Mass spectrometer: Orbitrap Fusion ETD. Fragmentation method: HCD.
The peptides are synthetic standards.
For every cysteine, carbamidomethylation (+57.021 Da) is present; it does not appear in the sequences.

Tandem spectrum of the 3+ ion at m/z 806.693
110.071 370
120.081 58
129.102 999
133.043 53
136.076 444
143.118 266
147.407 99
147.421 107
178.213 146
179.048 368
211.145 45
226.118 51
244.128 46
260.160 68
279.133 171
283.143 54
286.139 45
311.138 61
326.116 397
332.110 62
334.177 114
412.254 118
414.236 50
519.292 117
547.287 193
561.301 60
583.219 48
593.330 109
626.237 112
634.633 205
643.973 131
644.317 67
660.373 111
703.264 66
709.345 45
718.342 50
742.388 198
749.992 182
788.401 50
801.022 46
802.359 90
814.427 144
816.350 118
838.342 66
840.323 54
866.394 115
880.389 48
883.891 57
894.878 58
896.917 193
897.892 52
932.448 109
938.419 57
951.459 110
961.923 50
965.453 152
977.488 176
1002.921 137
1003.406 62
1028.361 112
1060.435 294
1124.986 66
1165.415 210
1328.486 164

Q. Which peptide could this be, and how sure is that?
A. GLKDESLAYIYHCQNHYFC
P(correct): 99%

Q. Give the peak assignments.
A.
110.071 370 Imm-H
120.081 58 Imm-F
129.102 999 unassigned
133.043 53 Imm-C(cam)
136.076 444 Imm-Y
143.118 266 a2
147.407 99 unassigned
147.421 107 unassigned
178.213 146 unassigned
179.048 368 y1
211.145 45 unassigned
226.118 51 unassigned
244.128 46 internal KD
260.160 68 unassigned
279.133 171 unassigned
283.143 54 internal YF-CO
286.139 45 unassigned
311.138 61 internal YF
326.116 397 y2
332.110 62 internal DES
334.177 114 unassigned
412.254 118 unassigned
414.236 50 b4
519.292 117 unassigned
547.287 193 unassigned
561.301 60 unassigned
583.219 48 y8(2+)
593.330 109 unassigned
626.237 112 y4
634.633 205 unassigned
643.973 131 unassigned
644.317 67 unassigned
660.373 111 unassigned
703.264 66 unassigned
709.345 45 unassigned
718.342 50 unassigned
742.388 198 unassigned
749.992 182 y17(3+)
788.401 50 unassigned
801.022 46 p-NH3(3+)
802.359 90 unassigned
814.427 144 b8
816.350 118 unassigned
838.342 66 y12(2+)
840.323 54 unassigned
866.394 115 unassigned
880.389 48 unassigned
883.891 57 unassigned
894.878 58 y13(2+)
896.917 193 b15(2+)
897.892 52 unassigned
932.448 109 unassigned
938.419 57 unassigned
951.459 110 unassigned
961.923 50 unassigned
965.453 152 b16(2+)
977.488 176 b9
1002.921 137 y15(2+)
1003.406 62 unassigned
1028.361 112 y7
1060.435 294 y16(2+)
1124.986 66 unassigned
1165.415 210 y8
1328.486 164 y9